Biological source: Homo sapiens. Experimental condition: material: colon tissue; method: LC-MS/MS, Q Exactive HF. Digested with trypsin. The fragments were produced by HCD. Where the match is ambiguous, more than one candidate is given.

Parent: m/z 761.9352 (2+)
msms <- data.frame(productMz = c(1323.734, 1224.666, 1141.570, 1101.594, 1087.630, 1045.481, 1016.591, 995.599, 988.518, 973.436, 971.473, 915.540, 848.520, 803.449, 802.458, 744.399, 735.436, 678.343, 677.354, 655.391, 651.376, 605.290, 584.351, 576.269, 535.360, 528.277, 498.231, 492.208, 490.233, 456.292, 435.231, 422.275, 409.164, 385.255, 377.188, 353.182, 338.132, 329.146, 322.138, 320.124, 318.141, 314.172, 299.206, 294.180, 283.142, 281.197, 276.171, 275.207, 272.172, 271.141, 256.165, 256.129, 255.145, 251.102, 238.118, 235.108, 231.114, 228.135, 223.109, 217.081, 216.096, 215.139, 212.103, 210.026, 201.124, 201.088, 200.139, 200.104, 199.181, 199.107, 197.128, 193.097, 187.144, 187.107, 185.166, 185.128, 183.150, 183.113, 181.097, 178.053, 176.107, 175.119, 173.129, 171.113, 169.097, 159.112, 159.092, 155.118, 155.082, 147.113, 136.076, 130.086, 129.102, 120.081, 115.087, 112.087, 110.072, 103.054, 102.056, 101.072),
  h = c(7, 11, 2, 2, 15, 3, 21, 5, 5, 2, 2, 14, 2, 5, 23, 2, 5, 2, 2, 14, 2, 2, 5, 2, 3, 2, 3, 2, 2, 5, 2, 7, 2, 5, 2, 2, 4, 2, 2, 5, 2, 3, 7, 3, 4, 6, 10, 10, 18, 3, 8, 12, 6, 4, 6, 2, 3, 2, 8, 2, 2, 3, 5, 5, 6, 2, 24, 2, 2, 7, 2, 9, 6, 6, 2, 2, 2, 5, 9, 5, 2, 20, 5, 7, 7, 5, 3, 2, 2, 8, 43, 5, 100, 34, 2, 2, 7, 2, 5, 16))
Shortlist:
- AKVNDFLAEIFKK (confidence 99%)
Modifications: none
Formula: C72H115N17O19
Cleavages seen: 9 of 12
Source protein: Cytoskeleton-associated protein 5 (CKAP5, Q14008)
Interpreted peaks: 102.06 immonium E | 120.08 immonium F | 129.10 y1-H2O | 130.09 y1-NH3 | 147.11 y1 | 183.11 b2-NH3 | 200.14 b2 | 275.21 y2 | 281.20 b3-H2O | 299.21 b3 | 314.17 internal LAE | 329.15 internal VND | 422.28 y3 | 490.23 internal NDFL | 528.28 b5 | 535.36 y4 | 735.44 y6 | 848.52 y7 | 971.47 b9-NH3 | 988.52 b9 | 995.60 y8 | 1101.59 b10 | 1224.67 y10 | 1323.73 y11